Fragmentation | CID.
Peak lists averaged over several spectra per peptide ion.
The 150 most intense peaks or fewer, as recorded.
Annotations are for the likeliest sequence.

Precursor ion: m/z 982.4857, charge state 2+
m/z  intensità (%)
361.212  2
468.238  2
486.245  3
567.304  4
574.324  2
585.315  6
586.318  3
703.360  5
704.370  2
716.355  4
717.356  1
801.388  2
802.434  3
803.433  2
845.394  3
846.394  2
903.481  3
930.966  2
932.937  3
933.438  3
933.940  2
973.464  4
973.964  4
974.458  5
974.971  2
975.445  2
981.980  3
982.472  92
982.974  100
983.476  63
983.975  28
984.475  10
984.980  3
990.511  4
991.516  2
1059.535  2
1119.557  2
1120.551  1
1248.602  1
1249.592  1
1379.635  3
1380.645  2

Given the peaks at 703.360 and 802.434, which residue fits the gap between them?
Peak-to-peak difference 99.074; matches valine (V), residue mass 99.068.

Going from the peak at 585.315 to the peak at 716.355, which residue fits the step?
For a gap of 131.040, the match is methionine (M), with residue mass 131.040.

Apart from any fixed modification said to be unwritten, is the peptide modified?
No, there is none to report.

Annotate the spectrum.
982.974 = parent²⁺+i | 982.472 = parent²⁺ | 983.476 = parent²⁺+2i | 983.975 = parent²⁺+3i | 585.315 = b6 | 703.360 = y6 | 974.458 = parent-H2O²⁺+2i | 973.964 = parent-H2O²⁺+i | 973.464 = parent-H2O²⁺ | 716.355 = b7 | 990.511 = y9 | 567.304 = b6-H2O | 933.438 = y17²⁺+i | 932.937 = y17²⁺ | 845.394 = b8 | 486.245 = b5 | 802.434 = y7 | 586.318 = b6+i | 1379.635 = y12 | 903.481 = y8 | 933.940 = y17²⁺+2i | 1119.557 = y10 | 991.516 = y9+i | 974.971 = parent-H2O²⁺+3i | 468.238 = b5-H2O | 1380.645 = y12+i | 574.324 = y5 | 361.212 = y3 | 846.394 = b8+i | 704.370 = y6+i | 803.433 = y7+i | 1249.592 = y11+i | 1120.551 = y10+i | 717.356 = b7+i | 1248.602 = y11

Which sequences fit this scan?
VPTSTVMEESTVENVVSR (confident, 99%)

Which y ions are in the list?
y3, y5, y6, y7, y8, y9, y10, y11, y12 and y17.

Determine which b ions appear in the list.
b5, b6, b7 and b8.

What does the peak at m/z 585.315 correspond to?
At m/z 585.315: b6, corresponding to the first 6 residues (VPTSTV), charge 1+.